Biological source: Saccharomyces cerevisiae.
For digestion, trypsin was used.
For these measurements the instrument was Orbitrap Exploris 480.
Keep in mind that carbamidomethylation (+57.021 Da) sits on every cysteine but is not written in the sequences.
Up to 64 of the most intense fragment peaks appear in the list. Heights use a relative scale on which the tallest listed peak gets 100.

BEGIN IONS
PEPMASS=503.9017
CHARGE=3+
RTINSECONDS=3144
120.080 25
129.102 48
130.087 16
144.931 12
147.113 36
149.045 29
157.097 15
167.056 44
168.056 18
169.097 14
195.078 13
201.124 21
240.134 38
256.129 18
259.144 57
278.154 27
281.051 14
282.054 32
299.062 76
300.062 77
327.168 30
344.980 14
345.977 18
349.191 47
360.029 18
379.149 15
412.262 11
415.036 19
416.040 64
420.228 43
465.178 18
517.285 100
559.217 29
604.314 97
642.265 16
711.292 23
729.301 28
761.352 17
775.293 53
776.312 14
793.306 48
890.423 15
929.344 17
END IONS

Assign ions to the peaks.
517.285	y5
604.314	y6
259.144	y5^2+
775.293	b7-18
793.306	b7
129.102	y1-18
349.191	y3
420.228	y4
240.134	int(PAA)
147.113	y1
327.168	int(SPAA)
559.217	b5-18
278.154	y2
201.124	int(IS)
256.129	int(SPA)
130.087	y1-17
169.097	int(PA)

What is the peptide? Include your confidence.
  EM[+15.9949]KGDTDISPAAMK (confident, 99%)

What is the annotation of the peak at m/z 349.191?
At m/z 349.191 the ion is y3, which denotes the last 3 residues (AMK), charge 1+.

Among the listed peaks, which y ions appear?
y1, y2, y3, y4, y5 and y6.

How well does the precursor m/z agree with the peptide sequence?
Taking 503.9023 as the calculated m/z, the error equals -1.2 ppm.

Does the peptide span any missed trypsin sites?
1 found, after K3.